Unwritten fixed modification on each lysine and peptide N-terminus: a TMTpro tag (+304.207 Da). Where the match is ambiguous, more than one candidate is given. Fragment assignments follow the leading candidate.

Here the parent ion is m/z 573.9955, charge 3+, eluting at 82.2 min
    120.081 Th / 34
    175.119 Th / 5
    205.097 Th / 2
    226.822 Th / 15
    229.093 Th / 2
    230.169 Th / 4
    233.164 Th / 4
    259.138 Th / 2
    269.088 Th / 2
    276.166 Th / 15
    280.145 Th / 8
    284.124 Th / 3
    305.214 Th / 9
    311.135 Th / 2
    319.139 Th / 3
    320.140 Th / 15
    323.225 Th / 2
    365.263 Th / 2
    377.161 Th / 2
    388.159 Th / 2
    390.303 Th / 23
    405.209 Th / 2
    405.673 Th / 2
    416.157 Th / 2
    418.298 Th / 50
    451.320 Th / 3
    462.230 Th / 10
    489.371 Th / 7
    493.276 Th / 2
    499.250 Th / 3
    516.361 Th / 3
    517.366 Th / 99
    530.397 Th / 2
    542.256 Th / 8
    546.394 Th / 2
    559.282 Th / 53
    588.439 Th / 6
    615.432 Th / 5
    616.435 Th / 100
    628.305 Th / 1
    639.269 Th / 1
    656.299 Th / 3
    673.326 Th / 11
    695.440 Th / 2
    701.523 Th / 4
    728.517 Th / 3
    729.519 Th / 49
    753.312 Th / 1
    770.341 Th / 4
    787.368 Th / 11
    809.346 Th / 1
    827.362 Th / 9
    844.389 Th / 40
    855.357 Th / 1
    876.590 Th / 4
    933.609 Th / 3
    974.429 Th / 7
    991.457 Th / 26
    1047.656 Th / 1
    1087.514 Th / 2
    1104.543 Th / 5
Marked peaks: 175.119 -> y_1 +R, 276.166 -> y_2 +T, 405.209 -> y_3 +E, 462.230 -> y_4 +G, 559.282 -> y_5 +P, 280.145 -> y_5++, 673.326 -> y_6 +N, 787.368 -> y_7 +N, 844.389 -> y_8 +G, 991.457 -> y_9 +F, 1104.543 -> y_10 +L, 418.298 -> b_1 +L, 517.366 -> b_2 +V, 616.435 -> b_3 +V, 729.519 -> b_4 +L, 876.590 -> b_5 +F, 933.609 -> b_6 +G, 1047.656 -> b_7 +N, 259.138 -> y_2-NH3, 542.256 -> y_5-NH3, 656.299 -> y_6-NH3, 770.341 -> y_7-NH3, 827.362 -> y_8-NH3, 974.429 -> y_9-NH3, 1087.514 -> y_10-NH3, 390.303 -> a_1, 489.371 -> a_2, 588.439 -> a_3, 701.523 -> a_4, 205.097 -> internal-FG, 229.093 -> internal-NN, 284.124 -> internal-PGE, 319.139 -> internal-FGN, 120.081 -> Imm-F, 305.214 -> intact tag
Proposed peptide: LVVLFGNNPGETR
Est. probability: 0.99
Formula: C71[13C]7H127N19[15N]2O22; Monoisotopic mass: 1718.9640 Da; Mass error: +0.4 ppm; Matched intensity: 88%; Bonds covered: 12 of 12

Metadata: Protease used: trypsin. Instrument used: Orbitrap Fusion Lumos.